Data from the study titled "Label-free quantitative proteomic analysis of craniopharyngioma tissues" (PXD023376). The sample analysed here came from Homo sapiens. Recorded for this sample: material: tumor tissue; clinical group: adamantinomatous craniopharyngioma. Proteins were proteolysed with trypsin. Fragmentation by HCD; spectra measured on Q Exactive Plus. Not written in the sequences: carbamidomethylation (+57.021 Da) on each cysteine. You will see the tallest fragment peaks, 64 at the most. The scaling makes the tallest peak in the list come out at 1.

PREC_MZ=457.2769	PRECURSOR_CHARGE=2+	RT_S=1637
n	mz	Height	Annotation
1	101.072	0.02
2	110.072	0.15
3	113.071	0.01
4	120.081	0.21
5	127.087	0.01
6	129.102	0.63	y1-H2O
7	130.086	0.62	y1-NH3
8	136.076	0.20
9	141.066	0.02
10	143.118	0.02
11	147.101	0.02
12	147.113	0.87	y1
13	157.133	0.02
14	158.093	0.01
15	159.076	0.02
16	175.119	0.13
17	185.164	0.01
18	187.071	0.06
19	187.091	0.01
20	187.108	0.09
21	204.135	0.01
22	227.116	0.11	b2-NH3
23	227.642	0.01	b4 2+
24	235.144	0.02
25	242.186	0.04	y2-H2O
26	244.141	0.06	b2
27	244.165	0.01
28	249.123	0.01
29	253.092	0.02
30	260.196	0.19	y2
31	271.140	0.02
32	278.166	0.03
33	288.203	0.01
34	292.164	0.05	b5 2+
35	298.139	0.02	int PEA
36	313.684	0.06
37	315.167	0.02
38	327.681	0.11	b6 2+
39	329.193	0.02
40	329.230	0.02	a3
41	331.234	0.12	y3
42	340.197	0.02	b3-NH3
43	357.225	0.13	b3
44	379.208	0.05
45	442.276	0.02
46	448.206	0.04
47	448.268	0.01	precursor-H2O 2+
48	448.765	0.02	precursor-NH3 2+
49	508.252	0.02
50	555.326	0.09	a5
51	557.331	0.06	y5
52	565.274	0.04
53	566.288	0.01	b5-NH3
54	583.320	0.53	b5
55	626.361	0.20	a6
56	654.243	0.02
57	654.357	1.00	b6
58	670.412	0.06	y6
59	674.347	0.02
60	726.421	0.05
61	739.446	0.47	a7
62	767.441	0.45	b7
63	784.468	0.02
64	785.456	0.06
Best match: SRLPEALK, probability 0.99
Modified residues: none; Formula: C40H72N12O12; Calculated monoisotopic mass: 912.5393 Da; Mass error: -0.0 ppm; Share of listed intensity explained: 79%; Bond coverage: 6 of 7; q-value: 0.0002; Protein's organism: Homo sapiens; Measured neutral mass: 912.539 Da; Residues the ladder does not order: S1-R2